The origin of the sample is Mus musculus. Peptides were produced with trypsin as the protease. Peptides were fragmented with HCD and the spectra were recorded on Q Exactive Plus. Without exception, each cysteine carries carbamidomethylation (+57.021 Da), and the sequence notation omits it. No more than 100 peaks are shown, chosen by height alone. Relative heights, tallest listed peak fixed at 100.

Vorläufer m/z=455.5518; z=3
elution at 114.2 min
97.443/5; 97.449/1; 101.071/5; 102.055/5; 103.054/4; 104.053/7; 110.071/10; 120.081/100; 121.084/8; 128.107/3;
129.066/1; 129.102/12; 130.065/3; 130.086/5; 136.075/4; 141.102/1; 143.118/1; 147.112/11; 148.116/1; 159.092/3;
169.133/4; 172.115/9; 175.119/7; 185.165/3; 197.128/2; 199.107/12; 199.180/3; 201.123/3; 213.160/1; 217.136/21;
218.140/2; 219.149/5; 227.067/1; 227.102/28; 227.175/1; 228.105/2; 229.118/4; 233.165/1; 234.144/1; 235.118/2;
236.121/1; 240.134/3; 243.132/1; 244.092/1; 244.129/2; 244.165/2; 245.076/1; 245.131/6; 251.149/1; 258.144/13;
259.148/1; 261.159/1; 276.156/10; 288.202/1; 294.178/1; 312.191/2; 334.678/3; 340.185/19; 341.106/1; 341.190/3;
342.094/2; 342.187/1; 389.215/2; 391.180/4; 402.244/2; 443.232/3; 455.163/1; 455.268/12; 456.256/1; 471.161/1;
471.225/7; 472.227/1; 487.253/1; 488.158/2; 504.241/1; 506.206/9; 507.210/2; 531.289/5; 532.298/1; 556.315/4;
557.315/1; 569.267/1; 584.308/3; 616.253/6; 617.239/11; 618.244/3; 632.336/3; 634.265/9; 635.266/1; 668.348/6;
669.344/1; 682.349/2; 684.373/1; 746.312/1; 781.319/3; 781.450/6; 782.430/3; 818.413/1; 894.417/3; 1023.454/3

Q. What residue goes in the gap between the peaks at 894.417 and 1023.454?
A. They sit 129.037 apart, and that matches glutamate (E) (residue mass 129.043).

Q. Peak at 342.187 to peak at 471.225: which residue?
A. The residue matching the gap of 129.038 is glutamate (E), residue mass 129.043.

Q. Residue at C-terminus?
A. Lysine (K)

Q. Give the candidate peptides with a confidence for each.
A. MLPELFQDDEK - 99%

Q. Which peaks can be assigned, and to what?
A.
y1 147.112
y2 276.156
y3 391.180
y4 506.206
y5 634.265
y7 894.417
y8 1023.454
b2 245.131
b3 342.187
b4 471.225
b5 584.308
y1-H2O 129.102
y1-NH3 130.086
y2-H2O 258.144
y2-NH3^2+ 130.065
y5-H2O 616.253
y5-NH3 617.239
a2 217.136
a4 443.232
a5 556.315
int. PE-CO 199.107
int. DE-H2O 227.067
int. PE 227.102
int. LF-CO 233.165
int. EL 243.132
int. QD 244.092
int. DE 245.076
int. LF 261.159
int. LPE 340.185
int. LFQ 389.215
int. PELF 487.253
int. QDDE 488.158
int. LFQD 504.241
immonium Q 101.071
immonium E 102.055
immonium M 104.053
immonium F 120.081
immonium F isotope 121.084
y1 isotope 148.116
a2 isotope 218.140
int. PE isotope 228.105
y2-H2O isotope 259.148
int. LPE isotope 341.190
b4 isotope 472.227
y4 isotope 507.210
a5 isotope 557.315
y5-NH3 isotope 618.244
y5 isotope 635.266

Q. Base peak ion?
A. Ion immonium F is the peak at m/z 120.081: the immonium ion of phenylalanine.